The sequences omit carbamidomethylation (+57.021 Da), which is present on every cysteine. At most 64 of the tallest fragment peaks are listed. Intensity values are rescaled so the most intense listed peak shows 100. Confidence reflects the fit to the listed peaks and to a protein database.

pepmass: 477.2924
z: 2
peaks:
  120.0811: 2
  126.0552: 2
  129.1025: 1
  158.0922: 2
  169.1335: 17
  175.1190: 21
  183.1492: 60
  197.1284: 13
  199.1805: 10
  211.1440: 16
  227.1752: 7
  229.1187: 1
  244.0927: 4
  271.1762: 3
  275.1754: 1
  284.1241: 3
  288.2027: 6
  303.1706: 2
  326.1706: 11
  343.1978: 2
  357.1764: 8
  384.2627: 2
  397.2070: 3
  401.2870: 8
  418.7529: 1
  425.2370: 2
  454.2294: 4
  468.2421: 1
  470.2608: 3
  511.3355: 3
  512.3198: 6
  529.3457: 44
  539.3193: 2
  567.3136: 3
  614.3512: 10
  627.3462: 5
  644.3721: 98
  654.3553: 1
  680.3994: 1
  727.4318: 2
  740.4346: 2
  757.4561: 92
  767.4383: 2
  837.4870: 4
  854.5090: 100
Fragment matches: 158.0922 y1-NH3; 169.1335 a2; 175.1190 y1; 183.1492 internal-PL-CO; 197.1284 b2; 199.1805 internal-LL-CO; 211.1440 internal-PL; 227.1752 internal-LL; 229.1187 internal-LD; 244.0927 internal-DQ; 271.1762 y2-NH3; 288.2027 y2; 326.1706 internal-PLD; 357.1764 internal-LDQ; 384.2627 y3-NH3; 401.2870 y3; 418.7529 y7-H2O²⁺; 425.2370 b4; 454.2294 internal-PLDQ; 470.2608 internal-LDQL; 511.3355 y4-H2O; 512.3198 y4-NH3; 529.3457 y4; 567.3136 internal-PLDQL; 627.3462 y5-NH3; 644.3721 y5; 680.3994 internal-PLDQLL; 740.4346 y6-NH3; 757.4561 y6; 837.4870 y7-NH3; 854.5090 y7
Peptide call: VPLDQLLR
Confidence: 0.99
PTMs: none
Theoretical neutral mass: 952.5706 Da
Error: -0.3 ppm
Backbone bonds with an ion: 7 of 7

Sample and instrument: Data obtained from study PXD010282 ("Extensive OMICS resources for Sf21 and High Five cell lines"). The study's record names Spodoptera frugiperda and Trichoplusia ni. Recorded for this sample: strain: Sf21; material: cells; extract: tryptic peptides, high pH reversed-phase prefractionated; method: MaxQuant Andromeda peak list, HCD FTMS. Digestion of the proteins employed trypsin. These are deconvoluted peaks, so an ion of higher charge, the precursor included, can appear at its 1+ m/z.